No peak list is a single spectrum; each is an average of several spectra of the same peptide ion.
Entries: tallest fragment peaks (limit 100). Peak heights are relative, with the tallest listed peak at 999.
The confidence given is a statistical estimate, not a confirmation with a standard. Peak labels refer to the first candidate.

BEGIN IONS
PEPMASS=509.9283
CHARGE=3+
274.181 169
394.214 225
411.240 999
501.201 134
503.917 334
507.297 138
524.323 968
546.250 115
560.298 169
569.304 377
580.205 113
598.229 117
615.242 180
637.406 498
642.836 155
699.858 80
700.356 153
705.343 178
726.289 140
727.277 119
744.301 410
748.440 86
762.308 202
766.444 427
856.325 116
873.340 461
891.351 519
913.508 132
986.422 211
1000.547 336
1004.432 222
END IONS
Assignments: y2 +VR = 274.181 | y3 +H = 411.240 | y4 +I = 524.323 | y5 +I = 637.406 | y6 +E = 766.444 | y7 +F = 913.508 | y8 +S = 1000.547 | y9(2+) +H = 569.304 | y10(2+) +F = 642.836 | y11(2+) +N = 699.858 | b5 = 615.242 | b6 +F = 762.308 | b7 +E = 891.351 | b8 +I = 1004.432 | y3-NH3 = 394.214 | y4-NH3 = 507.297 | y6-H2O = 748.440 | y9-H2O(2+) = 560.298 | b6-H2O = 744.301 | b7-H2O = 873.340 | b8-H2O = 986.422 | precursor-H2O(3+) = 503.917 | int HSFE = 501.201
Likeliest peptide: ENFHSFEIIHVR 99%
Modifications: none
Chemical formula: C70H102N20O19
Share of listed intensity explained: 88%
Backbone bonds with an ion: 10 of 11

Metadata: Species sampled: Zea mays. Fragmentation by CID.